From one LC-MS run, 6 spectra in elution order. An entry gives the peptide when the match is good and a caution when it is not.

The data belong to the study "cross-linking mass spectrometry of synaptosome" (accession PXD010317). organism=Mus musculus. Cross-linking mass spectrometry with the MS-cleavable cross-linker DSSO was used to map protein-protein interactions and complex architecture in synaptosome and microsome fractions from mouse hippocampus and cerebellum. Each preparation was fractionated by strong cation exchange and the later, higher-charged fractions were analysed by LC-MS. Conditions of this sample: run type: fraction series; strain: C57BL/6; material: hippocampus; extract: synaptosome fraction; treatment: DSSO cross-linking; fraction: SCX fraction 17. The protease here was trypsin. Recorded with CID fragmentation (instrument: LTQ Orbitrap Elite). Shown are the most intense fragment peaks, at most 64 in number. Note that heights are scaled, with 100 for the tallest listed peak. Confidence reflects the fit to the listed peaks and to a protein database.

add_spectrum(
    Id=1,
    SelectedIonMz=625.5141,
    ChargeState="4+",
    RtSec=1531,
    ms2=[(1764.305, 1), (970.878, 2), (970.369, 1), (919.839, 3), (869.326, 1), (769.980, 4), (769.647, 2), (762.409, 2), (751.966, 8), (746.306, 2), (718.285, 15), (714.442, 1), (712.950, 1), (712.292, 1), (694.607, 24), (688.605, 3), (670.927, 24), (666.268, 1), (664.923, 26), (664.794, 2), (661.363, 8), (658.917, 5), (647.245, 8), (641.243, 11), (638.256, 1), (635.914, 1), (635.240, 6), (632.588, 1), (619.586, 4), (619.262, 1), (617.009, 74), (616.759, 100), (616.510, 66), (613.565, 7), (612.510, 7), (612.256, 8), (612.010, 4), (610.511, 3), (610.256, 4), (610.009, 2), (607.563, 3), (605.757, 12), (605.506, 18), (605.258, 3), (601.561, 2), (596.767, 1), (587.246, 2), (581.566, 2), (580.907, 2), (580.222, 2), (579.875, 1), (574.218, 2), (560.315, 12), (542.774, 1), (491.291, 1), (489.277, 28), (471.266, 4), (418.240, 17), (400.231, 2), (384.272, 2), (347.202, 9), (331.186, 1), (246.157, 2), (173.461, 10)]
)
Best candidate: HSDSGSDSKHDATAS(ph)SSTTAAATAR (0.20); HSDSGSDSKHDATASS(ph)STTAAATAR (0.15); HSDSGSDSKHDAT(ph)ASSSTTAAATAR (0.10); HSDSGSDSKHDATASSS(ph)TTAAATAR (0.10); anything else (0.45)
Neutral mass: 2498.027 Da
Identified fragments under the best match: 489.277 is y5 | 670.927 is b20^3 | 694.607 is b21^3 | 418.240 is y4 | 718.285 is b22^3 | 560.315 is y6 | 347.202 is y3 | 661.363 is y7 | 647.245 is b19^3 | 751.966 is b23^3 | 613.565 is b18^3 | 471.266 is y5-H2O | 919.839 is b18^2 | 400.231 is y4-H2O | 970.878 is b19^2+i | 762.409 is y8 | 664.794 is y14-H2O^2 | 246.157 is y2 | 869.326 is b17^2 | 331.186 is y7^2 | 579.875 is b17^3 | 970.369 is b19^2

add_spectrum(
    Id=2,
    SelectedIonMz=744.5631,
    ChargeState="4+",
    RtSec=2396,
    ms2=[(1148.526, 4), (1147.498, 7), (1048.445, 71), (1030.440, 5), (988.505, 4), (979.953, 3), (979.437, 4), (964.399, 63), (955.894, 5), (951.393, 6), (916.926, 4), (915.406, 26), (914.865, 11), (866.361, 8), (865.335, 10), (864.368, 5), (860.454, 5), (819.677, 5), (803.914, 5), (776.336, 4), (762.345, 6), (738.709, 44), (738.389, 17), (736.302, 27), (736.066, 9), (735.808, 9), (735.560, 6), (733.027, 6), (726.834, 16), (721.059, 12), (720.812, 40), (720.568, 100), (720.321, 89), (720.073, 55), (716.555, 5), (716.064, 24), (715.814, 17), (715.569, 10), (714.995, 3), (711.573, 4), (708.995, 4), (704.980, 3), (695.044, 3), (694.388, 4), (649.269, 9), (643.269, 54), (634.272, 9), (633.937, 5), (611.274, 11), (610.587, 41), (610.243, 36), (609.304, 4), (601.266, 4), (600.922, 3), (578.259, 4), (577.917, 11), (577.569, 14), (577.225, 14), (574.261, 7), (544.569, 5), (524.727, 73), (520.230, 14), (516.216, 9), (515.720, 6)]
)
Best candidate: AES(ph)GRNHGESQETEHVVPSQSEC(cam)QGR (0.60); AESGRNHGESQET(ph)EHVVPSQSEC(cam)QGR (0.05); AESGRNHGES(ph)QETEHVVPSQSEC(cam)QGR (0.05); anything else (0.30)
Neutral mass: 2974.223 Da
Identified fragments under the best match: 720.568 is parent-H3PO4^4+2i | 720.321 is parent-H3PO4^4+i | 524.727 is y9^2 | 1048.445 is y9 | 964.399 is b17^2 | 720.073 is parent-H3PO4^4 | 643.269 is b17^3 | 720.812 is parent-H3PO4^4+3i | 610.243 is b16^3 | 736.302 is y6 | 915.406 is b17-H3PO4^2 | 520.230 is y4 | 577.225 is b15^3 | 914.865 is b16^2 | 865.335 is b15^2 | 516.216 is y9-NH3^2 | 649.269 is y5 | 574.261 is y10^2 | 515.720 is y9-H2O^2 | 951.393 is y8 | 1030.440 is y9-H2O | 864.368 is y7 | 955.894 is b17-NH3^2 | 979.437 is y17^2

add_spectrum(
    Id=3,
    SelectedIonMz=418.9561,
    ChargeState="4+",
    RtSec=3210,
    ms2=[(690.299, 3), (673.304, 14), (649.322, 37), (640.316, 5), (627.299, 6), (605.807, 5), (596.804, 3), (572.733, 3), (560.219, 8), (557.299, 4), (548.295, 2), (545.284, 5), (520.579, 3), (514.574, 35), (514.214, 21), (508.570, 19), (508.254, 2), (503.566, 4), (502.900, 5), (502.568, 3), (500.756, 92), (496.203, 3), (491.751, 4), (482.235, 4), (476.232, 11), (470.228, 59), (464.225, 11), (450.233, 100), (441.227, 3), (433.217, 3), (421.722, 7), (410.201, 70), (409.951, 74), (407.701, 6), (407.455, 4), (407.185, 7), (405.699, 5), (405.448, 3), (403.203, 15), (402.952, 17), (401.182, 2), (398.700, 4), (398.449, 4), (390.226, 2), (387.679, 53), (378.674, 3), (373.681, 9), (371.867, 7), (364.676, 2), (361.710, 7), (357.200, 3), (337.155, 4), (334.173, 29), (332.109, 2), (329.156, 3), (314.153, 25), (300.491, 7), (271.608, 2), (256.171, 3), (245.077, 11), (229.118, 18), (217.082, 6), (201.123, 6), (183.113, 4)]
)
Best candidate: IDESS(fo)LTGESDHVKK (0.45); IDES(fo)SLTGESDHVKK (0.40); anything else (0.15)
Neutral mass: 1671.795 Da
Identified fragments under the best match: 450.233 is y8^2 | 500.756 is y9^2 | 649.322 is y12-H2O^2 | 334.173 is y9^3 | 229.118 is b2 | 673.304 is b6 | 560.219 is b5 | 371.867 is y10^3 | 421.722 is y7^2 | 300.491 is y8^3 | 201.123 is a2 | 605.807 is y11-H2O^2 | 557.299 is y10^2 | 482.235 is y13^3 | 491.751 is y9-H2O^2 | 256.171 is y4^2 | 357.200 is y6^2 | 520.579 is y14^3 | 441.227 is y8-H2O^2 | 548.295 is y10-H2O^2 | 332.109 is internal DES

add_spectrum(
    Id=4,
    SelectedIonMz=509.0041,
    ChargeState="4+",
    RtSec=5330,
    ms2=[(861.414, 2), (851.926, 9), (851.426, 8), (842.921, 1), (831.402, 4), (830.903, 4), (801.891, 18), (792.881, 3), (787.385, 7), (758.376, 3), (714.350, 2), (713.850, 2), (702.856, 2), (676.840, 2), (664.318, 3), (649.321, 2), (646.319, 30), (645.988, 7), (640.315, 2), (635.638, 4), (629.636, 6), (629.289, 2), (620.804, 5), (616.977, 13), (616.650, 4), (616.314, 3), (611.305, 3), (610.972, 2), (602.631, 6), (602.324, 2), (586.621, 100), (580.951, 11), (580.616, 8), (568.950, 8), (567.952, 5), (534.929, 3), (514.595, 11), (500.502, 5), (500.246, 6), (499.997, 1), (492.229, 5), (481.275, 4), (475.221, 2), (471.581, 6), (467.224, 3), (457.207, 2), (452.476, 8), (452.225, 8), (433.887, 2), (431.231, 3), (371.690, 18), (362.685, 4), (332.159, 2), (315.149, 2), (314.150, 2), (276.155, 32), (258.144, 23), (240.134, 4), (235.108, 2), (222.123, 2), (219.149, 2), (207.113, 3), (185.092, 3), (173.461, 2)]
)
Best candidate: PSFVSYVRPEEIHTDEK (0.99)
Mods: none; Chemical formula: C91H137N23O30; Neutral mass: 2031.987 Da; Residues the ladder does not order: V7-E11, T14-D15
Identified fragments: 586.621 is b15^3 | 276.155 is y2 | 646.319 is b11^2 | 258.144 is y2-H2O | 371.690 is y6^2 | 801.891 is y13^2 | 616.977 is y15^3 | 514.595 is b13^3 | 851.926 is y14^2+i | 851.426 is y14^2 | 645.988 is y16^3 | 500.246 is b5-H2O | 629.636 is b16^3 | 492.229 is y4 | 567.952 is y14^3 | 362.685 is y6-H2O^2 | 467.224 is internal IHTD | 758.376 is y12^2 | 534.929 is y13^3 | 185.092 is b2 | 207.113 is internal SF-CO | 792.881 is y13-H2O^2 | 431.231 is b4 | 676.840 is y11^2 | 315.149 is y5^2 | 235.108 is internal SF | 702.856 is b12^2 | 629.289 is y5 | 314.150 is b3-H2O | 332.159 is b3

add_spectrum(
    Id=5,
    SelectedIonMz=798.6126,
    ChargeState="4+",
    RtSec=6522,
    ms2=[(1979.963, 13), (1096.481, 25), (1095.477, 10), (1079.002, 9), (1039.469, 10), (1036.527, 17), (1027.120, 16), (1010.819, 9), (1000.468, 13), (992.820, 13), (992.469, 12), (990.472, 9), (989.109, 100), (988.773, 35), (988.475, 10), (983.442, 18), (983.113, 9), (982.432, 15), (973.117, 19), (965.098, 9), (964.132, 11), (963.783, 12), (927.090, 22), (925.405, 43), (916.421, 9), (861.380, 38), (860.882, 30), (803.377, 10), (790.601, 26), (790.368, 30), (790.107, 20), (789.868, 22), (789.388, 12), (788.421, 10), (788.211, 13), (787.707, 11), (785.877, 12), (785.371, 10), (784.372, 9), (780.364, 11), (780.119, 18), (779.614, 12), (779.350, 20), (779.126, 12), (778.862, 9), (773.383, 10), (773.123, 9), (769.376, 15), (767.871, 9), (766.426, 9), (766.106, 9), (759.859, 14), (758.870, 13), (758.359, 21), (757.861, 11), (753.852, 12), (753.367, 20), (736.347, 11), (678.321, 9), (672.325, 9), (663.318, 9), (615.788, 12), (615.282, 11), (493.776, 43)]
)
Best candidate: LNWDDRTVNDLEDSYGQQW(diox)TYEQRK (0.35); anything else (0.65)
Neutral mass: 3190.421 Da
Identified fragments: 989.109 is y23^3+i | 925.405 is y14^2 | 861.380 is y13^2+i | 988.773 is y23^3 | 860.882 is y13^2 | 1096.481 is y17^2 | 759.859 is y11^2 | 615.788 is b10^2+i | 736.347 is b12^2 | 615.282 is b10^2 | 1039.469 is y16^2 | 803.377 is y12^2 | 678.321 is y10^2

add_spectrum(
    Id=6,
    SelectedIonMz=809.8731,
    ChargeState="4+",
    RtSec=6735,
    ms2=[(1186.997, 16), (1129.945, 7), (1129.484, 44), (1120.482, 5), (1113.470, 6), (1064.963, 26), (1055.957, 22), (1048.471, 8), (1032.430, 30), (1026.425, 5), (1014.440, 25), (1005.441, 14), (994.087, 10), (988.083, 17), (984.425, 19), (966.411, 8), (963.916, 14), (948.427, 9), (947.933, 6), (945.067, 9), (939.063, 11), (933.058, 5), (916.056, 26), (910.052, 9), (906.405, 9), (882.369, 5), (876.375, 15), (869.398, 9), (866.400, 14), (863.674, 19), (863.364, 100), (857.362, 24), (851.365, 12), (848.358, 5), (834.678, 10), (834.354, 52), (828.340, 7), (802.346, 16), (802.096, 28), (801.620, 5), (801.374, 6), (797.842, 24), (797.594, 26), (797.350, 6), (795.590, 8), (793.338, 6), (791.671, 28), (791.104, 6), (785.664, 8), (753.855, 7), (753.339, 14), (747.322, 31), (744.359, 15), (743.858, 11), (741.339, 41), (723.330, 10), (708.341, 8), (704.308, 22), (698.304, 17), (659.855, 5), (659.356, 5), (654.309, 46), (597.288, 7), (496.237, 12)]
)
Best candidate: AEVETPTGAETDMKQYHGSGGVVMDVERSR (0.20); ERPISMINEASNYNMASDYAVHPMSPVGR (0.15); anything else (0.65)
Neutral mass: 3235.463 Da
Identified fragments under the best match: 1064.963 is b21-H2O^2 | 744.359 is y6-NH3